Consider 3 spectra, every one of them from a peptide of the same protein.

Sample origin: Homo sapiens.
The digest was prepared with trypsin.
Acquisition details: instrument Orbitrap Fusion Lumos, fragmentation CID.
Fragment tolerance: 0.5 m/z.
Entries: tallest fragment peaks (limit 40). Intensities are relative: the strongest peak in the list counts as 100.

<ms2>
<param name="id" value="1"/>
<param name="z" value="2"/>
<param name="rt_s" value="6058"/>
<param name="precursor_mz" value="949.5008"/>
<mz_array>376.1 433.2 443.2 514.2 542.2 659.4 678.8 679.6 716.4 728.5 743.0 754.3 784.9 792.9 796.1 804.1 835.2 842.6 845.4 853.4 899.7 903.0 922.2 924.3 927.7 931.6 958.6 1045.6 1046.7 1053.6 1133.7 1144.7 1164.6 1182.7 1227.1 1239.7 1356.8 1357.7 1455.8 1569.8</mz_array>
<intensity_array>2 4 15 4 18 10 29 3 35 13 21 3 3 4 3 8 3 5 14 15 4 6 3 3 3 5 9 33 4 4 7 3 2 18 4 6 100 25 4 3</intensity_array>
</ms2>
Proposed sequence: VDVEVPDVSLEGPEGK[TMT6plex] (0.99)
Identified fragments:
mz,ion
376.1,y1
433.2,y2
443.2,b4
542.2,b5
659.4,y4
678.8,y11²⁺
716.4,y5
728.5,y12²⁺
754.3,b7
792.9,y13²⁺
842.6,y14²⁺
845.4,y6
853.4,b8
958.6,y7
1045.6,y8
1046.7,y8+i
1053.6,b10
1144.7,y9
1164.6,b11-H2O
1182.7,b11
1239.7,b12
1356.8,y11
1357.7,y11+i
1455.8,y12

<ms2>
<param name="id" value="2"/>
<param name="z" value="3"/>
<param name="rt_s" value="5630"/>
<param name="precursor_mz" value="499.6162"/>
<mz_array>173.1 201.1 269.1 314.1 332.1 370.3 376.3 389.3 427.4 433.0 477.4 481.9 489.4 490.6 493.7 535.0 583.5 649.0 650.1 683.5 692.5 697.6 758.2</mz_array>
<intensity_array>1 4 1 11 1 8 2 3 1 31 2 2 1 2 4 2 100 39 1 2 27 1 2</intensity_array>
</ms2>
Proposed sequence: ISMPDVDLHLK[TMT6plex] (0.99)
Identified fragments:
mz,ion
201.1,b2
314.1,b3-H2O or y3²⁺
370.3,y4²⁺
389.3,y8³⁺
433.0,y9³⁺
477.4,y6²⁺
493.7,prec-H2O³⁺
583.5,y8²⁺
649.0,y9²⁺
683.5,y10-H2O²⁺
692.5,y10²⁺
758.2,b7

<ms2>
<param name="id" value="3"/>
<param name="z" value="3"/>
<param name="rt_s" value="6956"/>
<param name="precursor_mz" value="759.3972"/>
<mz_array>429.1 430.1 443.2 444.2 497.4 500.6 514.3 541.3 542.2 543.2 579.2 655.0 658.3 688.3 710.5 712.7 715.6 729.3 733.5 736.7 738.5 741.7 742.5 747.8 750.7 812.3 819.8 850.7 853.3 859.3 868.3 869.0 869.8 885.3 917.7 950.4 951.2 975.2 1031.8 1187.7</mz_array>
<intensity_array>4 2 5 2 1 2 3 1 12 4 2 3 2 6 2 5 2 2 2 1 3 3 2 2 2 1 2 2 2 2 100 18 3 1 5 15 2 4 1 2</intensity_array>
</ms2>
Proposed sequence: VDIDVPDVDVQGPDWHLK[TMT6plex] (0.99)
Identified fragments:
mz,ion
443.2,b4
444.2,b4+i
514.3,a5
542.2,b5
543.2,b5+i
579.2,y13³⁺
655.0,y9²⁺
868.3,y13²⁺
917.7,y14²⁺
950.4,b9-H2O
975.2,y15²⁺

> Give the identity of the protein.
Neuroblast differentiation-associated protein AHNAK (AHNAK, Q09666).